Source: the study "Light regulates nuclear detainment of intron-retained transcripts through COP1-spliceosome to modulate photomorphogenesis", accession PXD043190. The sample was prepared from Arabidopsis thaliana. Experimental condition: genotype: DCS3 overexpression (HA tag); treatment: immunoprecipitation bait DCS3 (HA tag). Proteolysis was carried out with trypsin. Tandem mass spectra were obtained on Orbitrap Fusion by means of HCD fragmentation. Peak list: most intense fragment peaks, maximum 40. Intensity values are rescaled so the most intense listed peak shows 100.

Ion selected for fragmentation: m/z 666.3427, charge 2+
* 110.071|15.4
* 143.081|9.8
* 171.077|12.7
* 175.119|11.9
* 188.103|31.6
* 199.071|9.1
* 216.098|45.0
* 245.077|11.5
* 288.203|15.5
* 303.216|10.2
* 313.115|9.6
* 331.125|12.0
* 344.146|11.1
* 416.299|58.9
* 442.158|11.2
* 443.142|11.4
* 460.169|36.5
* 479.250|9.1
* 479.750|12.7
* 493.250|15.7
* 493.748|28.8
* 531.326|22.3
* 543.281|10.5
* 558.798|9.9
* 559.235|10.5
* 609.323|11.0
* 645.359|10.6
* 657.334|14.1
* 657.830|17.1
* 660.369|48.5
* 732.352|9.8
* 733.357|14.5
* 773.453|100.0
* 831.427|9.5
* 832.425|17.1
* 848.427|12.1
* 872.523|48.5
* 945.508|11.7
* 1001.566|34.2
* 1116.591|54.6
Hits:
1. NTDEVLEDIRK: 99%
Mods: none | Calculated monoisotopic mass: 1330.6729 Da | Precursor error: -1.5 ppm | Matched intensity: 73% | Order not shown by the fragments: R10-K11
Ions assigned: 188.103 -> a2, 199.071 -> b2-NH3, 216.098 -> b2, 245.077 -> int. DE, 303.216 -> y2, 313.115 -> b3-H2O, 331.125 -> b3, 344.146 -> int. DEV, 416.299 -> y3, 442.158 -> b4-H2O, 443.142 -> b4-NH3, 460.169 -> b4, 531.326 -> y4, 558.798 -> y9++, 559.235 -> b5, 609.323 -> y10++, 657.334 -> precursor-H2O++, 657.830 -> precursor-NH3++, 660.369 -> y5, 773.453 -> y6, 872.523 -> y7, 1001.566 -> y8, 1116.591 -> y9